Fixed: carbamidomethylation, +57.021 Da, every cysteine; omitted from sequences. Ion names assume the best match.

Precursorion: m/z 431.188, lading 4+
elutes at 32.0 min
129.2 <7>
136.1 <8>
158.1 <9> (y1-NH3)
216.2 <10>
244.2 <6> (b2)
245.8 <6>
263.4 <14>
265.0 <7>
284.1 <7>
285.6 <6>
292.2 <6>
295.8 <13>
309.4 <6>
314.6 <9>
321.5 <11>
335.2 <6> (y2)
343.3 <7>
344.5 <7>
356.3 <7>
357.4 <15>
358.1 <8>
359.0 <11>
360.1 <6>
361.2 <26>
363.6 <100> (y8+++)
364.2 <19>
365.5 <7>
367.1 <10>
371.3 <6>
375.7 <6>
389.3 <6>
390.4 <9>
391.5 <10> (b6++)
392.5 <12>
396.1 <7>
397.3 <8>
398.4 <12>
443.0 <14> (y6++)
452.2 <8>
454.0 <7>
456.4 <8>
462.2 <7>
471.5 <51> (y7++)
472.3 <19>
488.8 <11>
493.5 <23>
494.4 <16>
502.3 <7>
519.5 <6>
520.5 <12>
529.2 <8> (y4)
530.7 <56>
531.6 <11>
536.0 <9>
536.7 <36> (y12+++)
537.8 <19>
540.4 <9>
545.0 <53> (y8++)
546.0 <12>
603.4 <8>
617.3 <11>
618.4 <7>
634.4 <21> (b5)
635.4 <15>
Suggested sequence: NEKFDFGHW[Dioxidation]GHCR [moderate]

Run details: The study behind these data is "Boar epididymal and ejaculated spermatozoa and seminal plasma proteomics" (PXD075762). The sample was prepared from Sus scrofa domesticus. Peptides were produced with trypsin as the protease. Fragmentation was carried out by CID, with LTQ Orbitrap Velos as the instrument. Fragment masses are of low resolution, good to about 0.5 m/z.